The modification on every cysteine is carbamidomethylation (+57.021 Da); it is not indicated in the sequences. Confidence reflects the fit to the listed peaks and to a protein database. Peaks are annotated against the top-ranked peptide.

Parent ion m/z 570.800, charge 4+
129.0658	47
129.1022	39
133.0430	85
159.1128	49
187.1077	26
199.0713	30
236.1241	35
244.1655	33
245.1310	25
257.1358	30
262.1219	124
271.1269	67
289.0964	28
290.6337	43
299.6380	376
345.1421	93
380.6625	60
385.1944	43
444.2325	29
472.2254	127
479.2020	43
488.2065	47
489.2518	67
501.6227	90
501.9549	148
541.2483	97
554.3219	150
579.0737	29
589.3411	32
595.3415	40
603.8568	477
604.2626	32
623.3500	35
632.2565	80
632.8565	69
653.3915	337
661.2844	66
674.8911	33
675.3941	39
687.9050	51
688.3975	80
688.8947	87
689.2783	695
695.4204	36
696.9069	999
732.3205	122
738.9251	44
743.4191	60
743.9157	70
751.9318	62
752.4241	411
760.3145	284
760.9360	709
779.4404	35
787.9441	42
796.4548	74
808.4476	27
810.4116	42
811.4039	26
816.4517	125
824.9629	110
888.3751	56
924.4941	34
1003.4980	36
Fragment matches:
ion	m/z
y2+	244.1655
y6+	695.4204
y10++	554.3219
y11++	603.8568
y12++	653.3915
y13++	696.9069
y14++	760.9360
y15++	796.4548
y16++	824.9629
b2+	257.1358
b4+	385.1944
b5+	472.2254
b6+	632.2565
b7+	689.2783
b7++	345.1421
b8+	760.3145
b8++	380.6625
b9+	888.3751
b10++	488.2065
y1-H2O+	129.1022
y11-NH3++	595.3415
y13-H2O++	687.9050
y13-NH3++	688.3975
y14-H2O++	751.9318
y14-NH3++	752.4241
y15-NH3++	787.9441
y16-NH3++	816.4517
b10-H2O++	479.2020
a5+	444.2325
a6+	604.2626
a7+	661.2844
a8+	732.3205
internal AG	129.0658
internal SV-CO	159.1128
internal SV	187.1077
internal CGA	289.0964
imm(C(cam))	133.0430
y13-NH3++ iso1	688.8947
ID: [Carbamyl]-GRAGSCGAQSVVANARPRPTPK
P(correct): 0.85
Modified residues: carbamylation on the N-terminus
Formula: C92H158N36O30S
Explained intensity: 78%
Backbone bonds with an ion: 12 of 21
Organism: Trichoplusia ni
Measured neutral mass: 2279.171 Da

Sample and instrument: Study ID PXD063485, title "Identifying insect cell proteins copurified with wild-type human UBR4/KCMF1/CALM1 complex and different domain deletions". The sample analysed here came from Trichoplusia ni. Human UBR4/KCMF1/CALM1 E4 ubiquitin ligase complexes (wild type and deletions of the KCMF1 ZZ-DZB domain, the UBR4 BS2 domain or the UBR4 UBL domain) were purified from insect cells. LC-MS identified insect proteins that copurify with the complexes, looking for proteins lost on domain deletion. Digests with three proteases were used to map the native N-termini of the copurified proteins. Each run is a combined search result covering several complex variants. Recorded for this sample: strain: High Five cells; material: purified recombinant human UBR4/KCMF1/CALM1 complex with copurified insect proteins; extract: HisTrap affinity and size-exclusion purification. The proteins had been digested by trypsin. The peptide ions were fragmented by HCD; the mass spectrometer was Orbitrap Exploris 480.